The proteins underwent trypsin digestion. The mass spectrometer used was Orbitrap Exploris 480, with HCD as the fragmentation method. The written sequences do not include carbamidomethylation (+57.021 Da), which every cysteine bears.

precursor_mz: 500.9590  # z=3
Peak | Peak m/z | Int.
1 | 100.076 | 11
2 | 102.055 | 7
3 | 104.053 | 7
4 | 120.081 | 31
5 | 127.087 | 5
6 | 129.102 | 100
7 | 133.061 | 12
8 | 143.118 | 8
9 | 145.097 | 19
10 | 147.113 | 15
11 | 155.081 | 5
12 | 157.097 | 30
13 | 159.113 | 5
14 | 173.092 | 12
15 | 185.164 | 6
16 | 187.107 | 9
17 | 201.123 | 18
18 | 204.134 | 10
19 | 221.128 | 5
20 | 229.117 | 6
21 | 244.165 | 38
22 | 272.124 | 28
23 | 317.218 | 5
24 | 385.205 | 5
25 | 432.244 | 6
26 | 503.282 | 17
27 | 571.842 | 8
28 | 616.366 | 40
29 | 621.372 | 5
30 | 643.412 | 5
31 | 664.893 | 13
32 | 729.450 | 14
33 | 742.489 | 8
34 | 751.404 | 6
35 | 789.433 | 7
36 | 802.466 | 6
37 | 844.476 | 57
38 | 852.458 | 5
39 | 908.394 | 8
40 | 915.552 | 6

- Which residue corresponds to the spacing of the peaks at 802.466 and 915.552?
  Here the gap is 113.086, a match for leucine or isoleucine (L/I) with its residue mass of 113.084.

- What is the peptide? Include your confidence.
  1. ATSVVQIKDLIEGK, 0.98

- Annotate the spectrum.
  immonium E at 102.055; y1-H2O at 129.102; a2 at 145.097; y1 at 147.113; b2-H2O at 155.081; b2 at 173.092; y2-NH3 at 187.107; y2 at 204.134; y10^2 at 571.842; y11^2 at 621.372; y12^2 at 664.893; y7 at 802.466; y8 at 915.552
Probably co-isolated: GVDILADAVK, charge 2, m/z 500.79; its peaks: b2 at 157.097; b3 at 272.124; y3 at 317.218; y4 at 432.244; y5 at 503.282; y6 at 616.366; y7 at 729.450; y8 at 844.476